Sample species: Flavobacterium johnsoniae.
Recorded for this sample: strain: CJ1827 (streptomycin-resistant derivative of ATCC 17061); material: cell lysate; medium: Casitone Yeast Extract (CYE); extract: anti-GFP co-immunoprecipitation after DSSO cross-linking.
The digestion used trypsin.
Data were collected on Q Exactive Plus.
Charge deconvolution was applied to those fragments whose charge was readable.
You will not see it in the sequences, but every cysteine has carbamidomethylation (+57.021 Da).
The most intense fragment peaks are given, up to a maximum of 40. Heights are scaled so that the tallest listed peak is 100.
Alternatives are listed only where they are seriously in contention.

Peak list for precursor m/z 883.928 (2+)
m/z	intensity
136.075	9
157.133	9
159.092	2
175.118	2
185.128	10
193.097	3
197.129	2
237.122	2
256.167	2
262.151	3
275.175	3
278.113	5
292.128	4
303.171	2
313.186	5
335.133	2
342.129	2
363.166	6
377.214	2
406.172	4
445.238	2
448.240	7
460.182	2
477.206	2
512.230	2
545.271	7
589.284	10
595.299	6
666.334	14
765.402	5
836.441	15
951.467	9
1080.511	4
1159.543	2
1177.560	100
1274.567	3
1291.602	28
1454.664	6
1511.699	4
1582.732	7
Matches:
* AIAGYNPEDAVAFWSR, probability 0.99
Modified residues: none
Elemental formula: C81H115N21O24
Theoretical neutral mass: 1765.8424 Da
Cleavages seen: 13 of 15
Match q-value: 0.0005
Protein match: Peptidase family M48 (SAMN05444388_115108, A0A1M5V2M0)
Protein positions: 209-224
Measured neutral mass: 1765.841 Da
Identified fragments:
  136.075 Imm-Y
  157.133 a2
  159.092 Imm-W
  175.118 y1
  185.128 b2
  256.167 b3
  262.151 y2
  278.113 YN internal
  292.128 AGY internal
  313.186 b4
  335.133 GYN internal
  342.129 PED internal
  406.172 AGYN internal
  512.230 PEDAV internal
  589.284 y10 2+
  595.299 y4
  666.334 y5
  765.402 y6
  836.441 y7
  951.467 y8
  1080.511 y9
  1159.543 y10-H2O
  1177.560 y10
  1274.567 y11-NH3
  1291.602 y11
  1454.664 y12
  1511.699 y13
  1582.732 y14